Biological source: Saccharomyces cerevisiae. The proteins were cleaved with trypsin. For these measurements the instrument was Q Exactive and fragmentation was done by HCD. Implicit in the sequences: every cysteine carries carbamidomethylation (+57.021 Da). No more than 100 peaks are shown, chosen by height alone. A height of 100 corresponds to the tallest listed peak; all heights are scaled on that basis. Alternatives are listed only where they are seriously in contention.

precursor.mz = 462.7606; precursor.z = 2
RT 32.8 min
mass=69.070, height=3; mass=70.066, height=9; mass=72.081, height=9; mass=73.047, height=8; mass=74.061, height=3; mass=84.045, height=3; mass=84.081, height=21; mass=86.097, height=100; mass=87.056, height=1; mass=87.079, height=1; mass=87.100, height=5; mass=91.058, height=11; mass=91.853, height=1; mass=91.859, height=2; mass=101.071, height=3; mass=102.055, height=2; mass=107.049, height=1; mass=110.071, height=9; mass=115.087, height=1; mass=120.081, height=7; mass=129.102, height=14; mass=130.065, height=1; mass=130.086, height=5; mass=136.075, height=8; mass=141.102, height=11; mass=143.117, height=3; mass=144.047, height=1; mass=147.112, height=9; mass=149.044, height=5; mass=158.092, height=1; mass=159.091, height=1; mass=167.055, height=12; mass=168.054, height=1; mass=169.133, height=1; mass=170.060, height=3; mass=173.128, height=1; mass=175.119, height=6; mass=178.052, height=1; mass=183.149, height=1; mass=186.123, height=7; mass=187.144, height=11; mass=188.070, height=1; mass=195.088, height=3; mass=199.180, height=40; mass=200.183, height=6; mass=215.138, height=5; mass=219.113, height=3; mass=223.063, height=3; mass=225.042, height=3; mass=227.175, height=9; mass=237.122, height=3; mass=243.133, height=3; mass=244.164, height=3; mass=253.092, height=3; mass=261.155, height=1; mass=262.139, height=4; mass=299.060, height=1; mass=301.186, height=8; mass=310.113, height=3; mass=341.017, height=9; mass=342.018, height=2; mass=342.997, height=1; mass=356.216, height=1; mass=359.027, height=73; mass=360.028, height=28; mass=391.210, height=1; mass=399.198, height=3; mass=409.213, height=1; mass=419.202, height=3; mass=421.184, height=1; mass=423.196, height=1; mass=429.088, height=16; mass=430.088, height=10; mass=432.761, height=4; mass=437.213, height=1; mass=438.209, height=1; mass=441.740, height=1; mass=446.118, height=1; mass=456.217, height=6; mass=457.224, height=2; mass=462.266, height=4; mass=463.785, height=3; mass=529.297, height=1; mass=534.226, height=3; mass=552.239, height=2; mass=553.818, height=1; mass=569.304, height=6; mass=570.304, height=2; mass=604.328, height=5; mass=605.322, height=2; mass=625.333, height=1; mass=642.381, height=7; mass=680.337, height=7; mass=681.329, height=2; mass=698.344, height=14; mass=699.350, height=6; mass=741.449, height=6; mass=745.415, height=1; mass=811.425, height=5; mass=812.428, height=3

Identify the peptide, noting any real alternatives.
IIELGHDK - 0.99

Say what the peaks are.
84.045 is imm E-H2O, 84.081 is imm K-NH3, 86.097 is imm L/I, 87.100 is imm L/I isotope, 102.055 is imm E, 110.071 is imm H, 129.102 is y1-H2O, 130.086 is y1-NH3, 147.112 is y1, 199.180 is a2, 200.183 is a2 isotope, 227.175 is b2, 262.139 is y2, 310.113 is int(GHD), 356.216 is b3, 399.198 is y3, 423.196 is int(LGHD), 437.213 is int(ELGH), 438.209 is y4-H2O, 456.217 is y4, 457.224 is y4 isotope, 569.304 is y5, 570.304 is y5 isotope, 680.337 is y6-H2O, 698.344 is y6, 699.350 is y6 isotope, 811.425 is y7, 812.428 is y7 isotope

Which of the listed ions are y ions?
y1, y2, y3, y4, y5, y6 and y7.

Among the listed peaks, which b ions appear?
b2 and b3.

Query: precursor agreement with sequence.
The calculated m/z comes out at 462.7611, for an error of -1.1 ppm.

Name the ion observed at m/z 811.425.
Ion y7 is the peak at m/z 811.425: the last 7 residues (IELGHDK), charge 1+.